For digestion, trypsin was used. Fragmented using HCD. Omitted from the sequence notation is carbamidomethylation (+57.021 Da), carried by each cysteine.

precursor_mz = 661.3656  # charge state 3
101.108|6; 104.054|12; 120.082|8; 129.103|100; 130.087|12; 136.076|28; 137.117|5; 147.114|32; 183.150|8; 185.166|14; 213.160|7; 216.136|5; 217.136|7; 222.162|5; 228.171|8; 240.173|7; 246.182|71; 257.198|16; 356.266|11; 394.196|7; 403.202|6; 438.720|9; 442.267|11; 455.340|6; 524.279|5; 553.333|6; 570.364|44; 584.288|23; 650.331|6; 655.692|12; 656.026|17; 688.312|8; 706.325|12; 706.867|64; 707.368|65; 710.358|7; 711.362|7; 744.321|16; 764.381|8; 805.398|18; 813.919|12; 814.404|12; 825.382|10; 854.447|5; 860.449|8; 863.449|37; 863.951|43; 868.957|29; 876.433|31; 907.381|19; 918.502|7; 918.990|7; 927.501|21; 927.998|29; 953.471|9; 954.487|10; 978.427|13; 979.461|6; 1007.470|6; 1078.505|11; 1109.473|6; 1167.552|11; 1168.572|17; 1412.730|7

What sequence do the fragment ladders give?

Precursor (3+) at m/z 661.3656: neutral mass 1981.075 Da.

Reading the y ions from the C-terminus, with water plus a proton (19.018) as the start:
y1 147.114: +128.096 = K
y2 246.182: +99.068 = V
y4 524.279: +278.097 = possibly D + Y, or F + M
y5 710.358: +186.079 = W
y6 825.382: +115.024 = D
y7 953.471: +128.089 = K
y? 1412.730: +459.259 = an unresolved gap
From the last y ion to the whole peptide (MH+): 569.35 = an unresolved gap

b ladder from the N-terminus, baseline proton = 1.007:
b2 257.198: +256.191 = a gap consistent with K + K
b3 356.266: +99.068 = V
b4 455.340: +99.074 = V
b5 570.364: +115.024 = D

From these steps alone: <gap 256.191>VVD<gap 459.259>KDW<gap 278.097>VK.

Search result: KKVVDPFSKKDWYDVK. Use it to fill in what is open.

The gap of 256.191 is KK, calculated 256.190.
The gap of 459.259 is PFSK, calculated 459.248.
The gap of 278.097 is YD, calculated 278.090.
The whole peptide comes to 1981.067 Da, against 1981.075 measured.

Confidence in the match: 99%
Peak identities:
101.108: a1
120.082: imm. F
129.103: b2^2+
130.087: y1-NH3
136.076: imm. Y
147.114: y1
216.136: int. SK
228.171: b4^2+
240.173: b2-NH3
246.182: y2
257.198: b2
356.266: b3
442.267: int. KVVD
455.340: b4
524.279: y4
553.333: b5-NH3
570.364: b5
655.692: precursor-NH3^3+
656.026: precursor-NH3^3+ iso1
706.867: y11^2+
707.368: y11^2+ iso1
710.358: y5
764.381: y12^2+
805.398: y13-NH3^2+
813.919: y13^2+
825.382: y6
854.447: y14-H2O^2+
860.449: b14-NH3^2+
863.449: y14^2+
863.951: y14^2+ iso1
868.957: b14^2+
918.502: b15^2+
918.990: y15-NH3^2+
927.501: y15^2+
927.998: y15^2+ iso1
953.471: y7
1412.730: y11